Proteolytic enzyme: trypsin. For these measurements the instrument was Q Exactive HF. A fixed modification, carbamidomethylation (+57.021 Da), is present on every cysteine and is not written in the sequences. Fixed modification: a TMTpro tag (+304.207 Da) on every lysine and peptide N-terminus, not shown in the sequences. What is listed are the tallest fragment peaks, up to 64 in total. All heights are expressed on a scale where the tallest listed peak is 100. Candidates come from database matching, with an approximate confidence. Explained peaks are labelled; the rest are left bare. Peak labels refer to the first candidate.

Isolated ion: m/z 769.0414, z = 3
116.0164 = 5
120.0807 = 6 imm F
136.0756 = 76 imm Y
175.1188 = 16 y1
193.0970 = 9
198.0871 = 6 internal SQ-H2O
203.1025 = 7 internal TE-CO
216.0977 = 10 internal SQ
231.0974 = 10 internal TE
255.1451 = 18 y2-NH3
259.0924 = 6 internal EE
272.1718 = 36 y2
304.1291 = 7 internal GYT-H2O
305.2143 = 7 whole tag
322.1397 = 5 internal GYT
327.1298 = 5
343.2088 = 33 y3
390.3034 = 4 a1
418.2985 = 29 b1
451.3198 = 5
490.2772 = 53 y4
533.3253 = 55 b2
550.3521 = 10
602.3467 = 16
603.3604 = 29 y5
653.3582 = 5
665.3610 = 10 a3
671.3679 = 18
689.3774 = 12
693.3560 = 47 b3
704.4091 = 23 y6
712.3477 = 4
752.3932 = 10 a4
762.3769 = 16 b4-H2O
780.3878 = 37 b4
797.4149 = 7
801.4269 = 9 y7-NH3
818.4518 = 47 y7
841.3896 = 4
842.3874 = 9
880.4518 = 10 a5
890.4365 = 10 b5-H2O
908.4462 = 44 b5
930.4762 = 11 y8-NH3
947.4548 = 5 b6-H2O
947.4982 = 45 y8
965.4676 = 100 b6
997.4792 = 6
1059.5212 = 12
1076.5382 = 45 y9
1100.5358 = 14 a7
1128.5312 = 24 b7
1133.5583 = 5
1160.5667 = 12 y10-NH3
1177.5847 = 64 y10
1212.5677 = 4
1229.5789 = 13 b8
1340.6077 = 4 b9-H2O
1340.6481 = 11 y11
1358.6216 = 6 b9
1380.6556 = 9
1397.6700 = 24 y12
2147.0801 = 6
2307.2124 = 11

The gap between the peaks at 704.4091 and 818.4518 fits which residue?
That is a gap of 114.0427, so it matches asparagine (N) (residue mass 114.0429).

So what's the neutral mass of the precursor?
The expression (m/z − 1.00728) × 3 evaluates to 2304.102 Da.

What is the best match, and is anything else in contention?
LDCSQGYTEENTIFAPR - 0.99

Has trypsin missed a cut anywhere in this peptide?
Zero.

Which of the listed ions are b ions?
b1, b2, b3, b4, b5, b6, b7, b8 and b9.

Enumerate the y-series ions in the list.
y1, y2, y3, y4, y5, y6, y7, y8, y9, y10, y11 and y12.

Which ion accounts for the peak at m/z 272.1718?
m/z 272.1718 is assigned as y2, that is, the last 2 residues (PR), charge 1+.